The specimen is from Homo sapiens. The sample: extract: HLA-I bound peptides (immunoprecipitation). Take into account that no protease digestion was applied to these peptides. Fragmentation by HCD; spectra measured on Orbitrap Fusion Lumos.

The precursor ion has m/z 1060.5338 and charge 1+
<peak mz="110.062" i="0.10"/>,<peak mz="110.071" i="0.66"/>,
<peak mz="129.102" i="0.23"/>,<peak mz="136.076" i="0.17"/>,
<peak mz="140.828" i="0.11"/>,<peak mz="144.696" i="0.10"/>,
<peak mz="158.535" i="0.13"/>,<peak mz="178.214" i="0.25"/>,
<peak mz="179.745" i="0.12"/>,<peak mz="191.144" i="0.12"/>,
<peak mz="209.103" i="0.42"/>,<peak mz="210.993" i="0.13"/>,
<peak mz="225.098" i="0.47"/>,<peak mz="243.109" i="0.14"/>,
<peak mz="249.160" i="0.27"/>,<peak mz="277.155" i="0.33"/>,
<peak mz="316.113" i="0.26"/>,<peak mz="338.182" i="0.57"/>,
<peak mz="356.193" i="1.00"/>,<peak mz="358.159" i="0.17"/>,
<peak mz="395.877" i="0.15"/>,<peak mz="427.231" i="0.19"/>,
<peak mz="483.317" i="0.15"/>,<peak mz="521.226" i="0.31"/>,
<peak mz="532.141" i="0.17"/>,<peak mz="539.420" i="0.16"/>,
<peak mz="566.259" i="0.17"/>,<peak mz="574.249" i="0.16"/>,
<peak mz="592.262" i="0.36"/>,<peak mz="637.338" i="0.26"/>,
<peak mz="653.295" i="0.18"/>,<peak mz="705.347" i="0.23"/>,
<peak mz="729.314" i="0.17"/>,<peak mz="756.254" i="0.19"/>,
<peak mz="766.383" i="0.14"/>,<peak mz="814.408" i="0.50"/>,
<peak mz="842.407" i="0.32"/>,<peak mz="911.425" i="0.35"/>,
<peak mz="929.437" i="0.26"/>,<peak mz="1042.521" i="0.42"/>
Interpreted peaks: 356.19 (y3), 427.23 (y4), 277.16 (b2), 705.35 (b6), 842.41 (b7), 929.44 (b8), 338.18 (y3-H2O), 653.30 (y6-H2O), 911.43 (b8-H2O), 249.16 (a2), 814.41 (a7), 1042.52 (p-H2O), 209.10 (AH internal), 225.10 (HS internal), 316.11 (DEA internal), 358.16 (LDE internal), 521.23 (YLDE internal), 110.07 (Imm-H), 136.08 (Imm-Y)
Peptide: LYLDEAHSI (prob. 0.60); LYIDEAHSI (prob. 0.35)
Precursor neutral mass: 1059.527 Da